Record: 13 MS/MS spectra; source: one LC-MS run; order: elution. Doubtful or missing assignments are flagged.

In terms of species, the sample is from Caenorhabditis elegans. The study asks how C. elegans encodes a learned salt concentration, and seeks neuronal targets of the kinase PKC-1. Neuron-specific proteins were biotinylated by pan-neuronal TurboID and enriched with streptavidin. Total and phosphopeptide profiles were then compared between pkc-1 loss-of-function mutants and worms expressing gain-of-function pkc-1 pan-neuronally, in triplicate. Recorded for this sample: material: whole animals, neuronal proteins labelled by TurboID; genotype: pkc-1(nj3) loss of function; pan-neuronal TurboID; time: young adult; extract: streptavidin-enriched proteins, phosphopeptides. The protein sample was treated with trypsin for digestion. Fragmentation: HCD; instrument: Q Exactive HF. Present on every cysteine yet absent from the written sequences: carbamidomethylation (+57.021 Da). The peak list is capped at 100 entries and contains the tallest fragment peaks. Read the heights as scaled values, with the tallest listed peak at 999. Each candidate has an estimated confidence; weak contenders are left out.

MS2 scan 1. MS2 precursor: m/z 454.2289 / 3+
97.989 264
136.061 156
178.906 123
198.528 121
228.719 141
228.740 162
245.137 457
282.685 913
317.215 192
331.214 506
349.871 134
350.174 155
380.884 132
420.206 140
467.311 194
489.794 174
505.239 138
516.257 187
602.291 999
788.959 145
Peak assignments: no ion series assigned
Ranking: no confident match

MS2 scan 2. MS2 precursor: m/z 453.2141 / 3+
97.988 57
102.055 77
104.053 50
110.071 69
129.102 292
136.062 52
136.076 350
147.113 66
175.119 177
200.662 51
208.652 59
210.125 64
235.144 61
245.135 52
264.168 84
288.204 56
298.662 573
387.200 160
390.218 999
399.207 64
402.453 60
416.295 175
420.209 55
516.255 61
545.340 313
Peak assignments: 102.055 -> imm(E); 104.053 -> imm(M); 129.102 -> y1-H2O; 147.113 -> y1; 208.652 -> y3²⁺; 264.168 -> y4-H2O²⁺; 416.295 -> y3; 420.209 -> y6²⁺; 545.340 -> y4
Ranking:
1. TMASQM[Oxidation]M[Oxidation]ERLK - 0.35
2. TM[Oxidation]ASQM[Oxidation]MERLK - 0.10
3. TM[Oxidation]ASQMM[Oxidation]ERLK - 0.05

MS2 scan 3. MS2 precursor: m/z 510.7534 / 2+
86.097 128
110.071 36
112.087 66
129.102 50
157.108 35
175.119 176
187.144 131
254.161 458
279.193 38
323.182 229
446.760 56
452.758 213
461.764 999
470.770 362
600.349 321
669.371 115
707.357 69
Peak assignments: no ion series assigned
Ranking: unidentified

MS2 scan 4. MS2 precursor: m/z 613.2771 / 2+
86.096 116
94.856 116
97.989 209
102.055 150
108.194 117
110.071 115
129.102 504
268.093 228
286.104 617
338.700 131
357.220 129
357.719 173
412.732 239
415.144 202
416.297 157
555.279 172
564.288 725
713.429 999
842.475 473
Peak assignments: 86.096 -> imm(L/I); 102.055 -> imm(E); 129.102 -> y1-H2O; 286.104 -> b3-H3PO4; 357.220 -> y6²⁺; 412.732 -> y7-H2O²⁺; 415.144 -> b4-H3PO4; 416.297 -> y3; 564.288 -> precursor-H3PO4²⁺; 713.429 -> y6; 842.475 -> y7
Ranking:
1. S[Phospho]SEEPAELRK - 0.55
2. SS[Phospho]EEPAELRK - 0.35
Protein: DnaJ homolog subfamily C member 2 (dnj-11, Q94216)
Protein's organism: Caenorhabditis elegans

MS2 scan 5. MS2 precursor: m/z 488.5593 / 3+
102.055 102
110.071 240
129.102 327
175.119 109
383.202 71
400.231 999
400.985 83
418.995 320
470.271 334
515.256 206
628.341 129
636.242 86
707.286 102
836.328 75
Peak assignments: 102.055 -> imm(E); 175.119 -> y1; 383.202 -> y3-NH3; 400.231 -> y3; 515.256 -> y4; 628.341 -> y5; 707.286 -> b6; 836.328 -> b7
Ranking:
1. TRS[Phospho]PNAELDPQR - 0.90
2. T[Phospho]RSPNAELDPQR - 0.10
Molecular formula: C56H95N20O24P
Calculated mass: 1462.6566 Da
Protein: Protein kinase domain-containing protein (CELE_ZC581.9, A0A1N7SZF6)
Protein's organism: Caenorhabditis elegans

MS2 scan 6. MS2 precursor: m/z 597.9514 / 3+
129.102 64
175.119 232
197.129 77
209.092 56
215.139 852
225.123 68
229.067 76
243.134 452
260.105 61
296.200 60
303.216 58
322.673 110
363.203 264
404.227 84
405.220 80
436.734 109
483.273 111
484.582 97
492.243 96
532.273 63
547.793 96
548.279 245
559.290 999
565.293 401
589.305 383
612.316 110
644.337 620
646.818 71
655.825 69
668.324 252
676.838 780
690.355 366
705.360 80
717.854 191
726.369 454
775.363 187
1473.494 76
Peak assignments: no ion series assigned
Ranking: no confident match

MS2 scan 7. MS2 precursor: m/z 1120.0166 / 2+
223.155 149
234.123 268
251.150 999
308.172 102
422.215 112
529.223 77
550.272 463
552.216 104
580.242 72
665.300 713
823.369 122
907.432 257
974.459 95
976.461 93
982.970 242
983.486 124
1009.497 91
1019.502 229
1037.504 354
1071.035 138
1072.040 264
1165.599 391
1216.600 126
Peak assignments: no ion series assigned
Ranking: unknown

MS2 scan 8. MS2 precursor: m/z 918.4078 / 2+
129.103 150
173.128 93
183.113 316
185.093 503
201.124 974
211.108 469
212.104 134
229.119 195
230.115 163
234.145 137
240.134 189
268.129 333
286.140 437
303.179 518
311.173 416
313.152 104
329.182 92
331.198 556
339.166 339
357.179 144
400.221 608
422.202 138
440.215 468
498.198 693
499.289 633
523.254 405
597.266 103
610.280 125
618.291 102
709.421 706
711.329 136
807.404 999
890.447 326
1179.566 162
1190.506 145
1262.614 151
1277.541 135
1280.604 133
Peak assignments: 129.103 -> y1-H2O; 185.093 -> internal PS; 201.124 -> a2; 211.108 -> b2-H2O; 212.104 -> internal GAT-H2O; 229.119 -> b2; 230.115 -> internal GAT; 234.145 -> y2; 268.129 -> b3-H2O; 286.140 -> b3; 329.182 -> a4; 331.198 -> y3; 339.166 -> b4-H2O; 357.179 -> b4; 400.221 -> y4-H3PO4; 440.215 -> b5-H2O; 498.198 -> y4; 499.289 -> y5-H3PO4; 597.266 -> y5; 709.421 -> y7-H3PO4; 807.404 -> y7; 890.447 -> y8-H3PO4; 1179.566 -> y11-H3PO4; 1190.506 -> y10; 1277.541 -> y11
Ranking:
1. EVGATTSTTT[Phospho]PIVS[Phospho]PSK - 0.80
2. EVGATTST[Phospho]TTPIVS[Phospho]PSK - 0.10
Protein: Intersectin-1 (itsn-1, A0A0K3AS36)
Protein's organism: Caenorhabditis elegans

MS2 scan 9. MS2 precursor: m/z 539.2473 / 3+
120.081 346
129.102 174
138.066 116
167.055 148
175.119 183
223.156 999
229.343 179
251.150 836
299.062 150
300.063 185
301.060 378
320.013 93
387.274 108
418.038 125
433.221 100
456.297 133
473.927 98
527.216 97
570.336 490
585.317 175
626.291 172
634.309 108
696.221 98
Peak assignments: 175.119 -> y1; 223.156 -> a2; 251.150 -> b2; 387.274 -> y3; 433.221 -> y7-H3PO4²⁺; 456.297 -> y4-H3PO4; 570.336 -> y5-H3PO4; 634.309 -> y11-H3PO4²⁺
Ranking:
1. HITSVDS[Phospho]KNS[Phospho]LVR - 0.70
2. HITS[Phospho]VDSKNS[Phospho]LVR - 0.15
3. HIT[Phospho]SVDSKNS[Phospho]LVR - 0.10

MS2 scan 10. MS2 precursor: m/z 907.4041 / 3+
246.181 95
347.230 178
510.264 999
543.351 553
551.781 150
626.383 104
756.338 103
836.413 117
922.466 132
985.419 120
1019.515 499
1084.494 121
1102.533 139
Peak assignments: 246.181 -> y2; 347.230 -> y3; 510.264 -> y9²⁺; 543.351 -> y5; 551.781 -> y10-H2O²⁺; 626.383 -> y6-H3PO4; 922.466 -> y8; 985.419 -> b9-H3PO4; 1019.515 -> y9; 1084.494 -> b10-H3PO4
Ranking:
1. [Acetyl]-T[Phospho]QQSDKDASVSETTTPPTT[Phospho]PVTVK - 0.40
2. [Acetyl]-TQQS[Phospho]DKDASVSETTTPPTT[Phospho]PVTVK - 0.25
3. [Acetyl]-TQQSDKDAS[Phospho]VSETTTPPTT[Phospho]PVTVK - 0.10
4. [Acetyl]-TQQSDKDASVSETTT[Phospho]PPTT[Phospho]PVTVK - 0.05

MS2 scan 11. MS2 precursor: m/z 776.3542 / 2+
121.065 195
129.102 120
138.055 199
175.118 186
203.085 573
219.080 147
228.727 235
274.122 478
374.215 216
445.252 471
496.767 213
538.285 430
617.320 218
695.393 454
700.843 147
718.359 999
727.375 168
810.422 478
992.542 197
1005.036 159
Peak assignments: 175.118 -> y1; 203.085 -> b2; 274.122 -> b3; 374.215 -> y4; 445.252 -> y5; 496.767 -> y10-H3PO4²⁺; 695.393 -> y7; 810.422 -> y8
Ranking:
1. MAASTS[Phospho]IDHLAGAAR - 0.90
Molecular formula: C60H103N20O24PS
Calculated mass: 1550.6912 Da
Protein: Uncharacterized protein F13E6.1 (F13E6.1, P55326)
Protein's organism: Caenorhabditis elegans

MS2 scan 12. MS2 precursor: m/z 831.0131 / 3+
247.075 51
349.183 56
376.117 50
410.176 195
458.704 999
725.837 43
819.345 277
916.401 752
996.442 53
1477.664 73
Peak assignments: 247.075 -> b2; 349.183 -> y3; 376.117 -> b3; 410.176 -> y7²⁺; 458.704 -> y8²⁺; 819.345 -> y7; 916.401 -> y8; 996.442 -> b8; 1477.664 -> b13-H3PO4
Ranking:
1. MDELEKYSSES[Phospho]PVPPEEDSSR - 0.70
2. MDELEKYSS[Phospho]ESPVPPEEDSSR - 0.15
Protein: AO13 ankyrin (unc-44, Q17343)
Protein's organism: Caenorhabditis elegans

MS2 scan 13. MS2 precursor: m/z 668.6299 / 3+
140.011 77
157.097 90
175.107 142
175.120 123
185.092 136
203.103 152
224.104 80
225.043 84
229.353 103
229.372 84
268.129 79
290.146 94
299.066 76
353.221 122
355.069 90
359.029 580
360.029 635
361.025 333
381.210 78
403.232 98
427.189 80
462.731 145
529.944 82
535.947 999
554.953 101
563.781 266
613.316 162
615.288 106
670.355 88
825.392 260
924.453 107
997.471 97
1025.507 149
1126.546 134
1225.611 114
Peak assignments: 175.107 -> a2; 175.120 -> y1; 185.092 -> b2-H2O; 203.103 -> b2; 290.146 -> y2; 403.232 -> y3; 462.731 -> y8-H3PO4²⁺; 563.781 -> y10-H3PO4²⁺; 613.316 -> y11-H3PO4²⁺; 825.392 -> y7-H3PO4; 924.453 -> y8-H3PO4; 1025.507 -> y9-H3PO4; 1126.546 -> y10-H3PO4; 1225.611 -> y11-H3PO4
Ranking:
1. TTS[Phospho]PTIVTTVS[Phospho]SEHLDR - 0.35
2. TTS[Phospho]PTIVTTVSS[Phospho]EHLDR - 0.25
3. TTSPT[Phospho]IVTTVS[Phospho]SEHLDR - 0.15
4. TTSPT[Phospho]IVTTVSS[Phospho]EHLDR - 0.10
Protein: AO13 ankyrin (unc-44, Q17343)
Protein's organism: Caenorhabditis elegans